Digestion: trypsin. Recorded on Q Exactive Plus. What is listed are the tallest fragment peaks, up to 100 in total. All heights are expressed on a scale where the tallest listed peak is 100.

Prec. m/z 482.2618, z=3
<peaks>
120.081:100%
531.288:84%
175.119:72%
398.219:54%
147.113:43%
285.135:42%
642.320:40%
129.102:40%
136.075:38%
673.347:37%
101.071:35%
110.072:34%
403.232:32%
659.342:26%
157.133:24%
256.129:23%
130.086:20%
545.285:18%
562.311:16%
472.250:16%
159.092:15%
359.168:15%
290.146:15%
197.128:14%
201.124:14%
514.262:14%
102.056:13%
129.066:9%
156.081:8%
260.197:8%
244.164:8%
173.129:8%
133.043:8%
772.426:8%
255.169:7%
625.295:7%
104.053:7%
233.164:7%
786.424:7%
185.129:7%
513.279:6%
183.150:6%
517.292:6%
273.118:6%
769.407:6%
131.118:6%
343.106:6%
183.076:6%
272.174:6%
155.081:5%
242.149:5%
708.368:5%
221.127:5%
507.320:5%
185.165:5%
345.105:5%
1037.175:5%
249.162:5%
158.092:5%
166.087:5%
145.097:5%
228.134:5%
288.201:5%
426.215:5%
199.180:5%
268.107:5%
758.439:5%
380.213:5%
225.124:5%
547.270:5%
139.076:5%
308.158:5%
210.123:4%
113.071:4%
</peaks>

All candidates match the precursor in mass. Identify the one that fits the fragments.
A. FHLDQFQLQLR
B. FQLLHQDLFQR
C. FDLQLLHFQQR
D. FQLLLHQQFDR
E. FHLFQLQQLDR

E, namely FHLFQLQQLDR.

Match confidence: 99%
Marked peaks: 120.08 = immonium F; 531.29 = y4; 175.12 = y1; 398.22 = b3; 285.14 = b2; 642.32 = y5-NH3; 673.35 = b5; 101.07 = immonium Q; 110.07 = immonium H; 403.23 = y3; 659.34 = y5; 545.29 = b4; 290.15 = y2; 514.26 = y4-NH3; 772.43 = y6; 786.42 = b6; 513.28 = y4-H2O; 517.29 = a4; 273.12 = y2-NH3; 769.41 = b6-NH3; 242.15 = internal-QL; 158.09 = y1-NH3; 758.44 = a6; 380.21 = b3-H2O